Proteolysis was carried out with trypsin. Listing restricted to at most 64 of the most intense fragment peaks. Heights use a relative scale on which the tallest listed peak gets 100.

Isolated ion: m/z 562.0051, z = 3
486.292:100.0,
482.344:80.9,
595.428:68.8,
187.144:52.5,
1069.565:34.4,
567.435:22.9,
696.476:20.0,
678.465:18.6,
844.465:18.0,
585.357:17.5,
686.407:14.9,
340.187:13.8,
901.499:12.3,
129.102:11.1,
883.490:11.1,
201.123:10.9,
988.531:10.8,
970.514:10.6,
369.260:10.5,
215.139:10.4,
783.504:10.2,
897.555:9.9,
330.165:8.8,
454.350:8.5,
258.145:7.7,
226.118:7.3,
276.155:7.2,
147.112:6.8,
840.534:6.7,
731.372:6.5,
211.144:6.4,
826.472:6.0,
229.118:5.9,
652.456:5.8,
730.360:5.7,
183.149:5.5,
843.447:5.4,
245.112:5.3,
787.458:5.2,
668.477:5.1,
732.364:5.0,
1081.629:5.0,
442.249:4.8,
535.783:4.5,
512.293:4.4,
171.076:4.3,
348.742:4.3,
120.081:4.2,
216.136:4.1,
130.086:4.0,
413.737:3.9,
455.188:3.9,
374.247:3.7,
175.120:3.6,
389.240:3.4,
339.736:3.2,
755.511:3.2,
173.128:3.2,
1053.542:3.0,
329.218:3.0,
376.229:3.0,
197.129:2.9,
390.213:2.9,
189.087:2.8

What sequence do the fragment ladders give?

The precursor at m/z 562.0051, charge 3+, has a neutral mass of 1682.993 Da.

The y-ion series, read from the C-terminus, with a start of 19.018 (water plus a proton):
y1 147.112: +128.094 = K
y2 276.155: +129.043 = E
y3 389.240: +113.085 = L/I
y4 486.292: +97.052 = P
y5 585.357: +99.065 = V
y6 686.407: +101.050 = T
y7 787.458: +101.051 = T
y? 901.499: +114.041 = possibly N, or G + G
y? 988.531: +87.032 = S
Interval from the last y ion to the full peptide (MH+): 695.47 = an unassigned stretch

b series read N-terminus first; origin at a proton (1.007):
b? 369.260: +368.253 = an unassigned stretch
b? 482.344: +113.084 = L/I
b? 595.428: +113.084 = L/I
b? 696.476: +101.048 = T
b? 783.504: +87.028 = S
b? 840.534: +57.030 = G
b? 897.555: +57.021 = G

Result: {368.253}LLTSGGTTVPLEK, incomplete where a mass is shown. Leu and Ile weigh the same, so both are written L.

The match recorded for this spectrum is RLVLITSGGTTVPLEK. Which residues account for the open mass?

The gap of 368.253 is RLV, calculated 368.254.
The peptide's calculated mass is 1682.993 Da.

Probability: 99%
Peak labels: y1 = 147.112, y2 = 276.155, y3 = 389.240, y4 = 486.292, y5 = 585.357, y6 = 686.407, y7 = 787.458, y9 = 901.499, y10 = 988.531, b3 = 369.260, b4 = 482.344, b5 = 595.428, b6 = 696.476, b6 2+ = 348.742, b7 = 783.504, b8 = 840.534, b9 = 897.555, y1-H2O = 129.102, y1-NH3 = 130.086, y2-H2O = 258.145, y8-H2O = 826.472, y8-H2O 2+ = 413.737, y9-H2O = 883.490, y9-H2O 2+ = 442.249, y10-H2O = 970.514, b6-H2O = 678.465, b6-H2O 2+ = 339.736, b11-H2O = 1081.629, a4 = 454.350, a5 = 567.435, a6 = 668.477, a7 = 755.511, int TS-H2O = 171.076, int TV-CO = 173.128, int PL-CO = 183.149, int IT-CO = 187.144, int TS = 189.087, int VP = 197.129, int TV = 201.123, int PL = 211.144, int IT = 215.139, int PLE = 340.187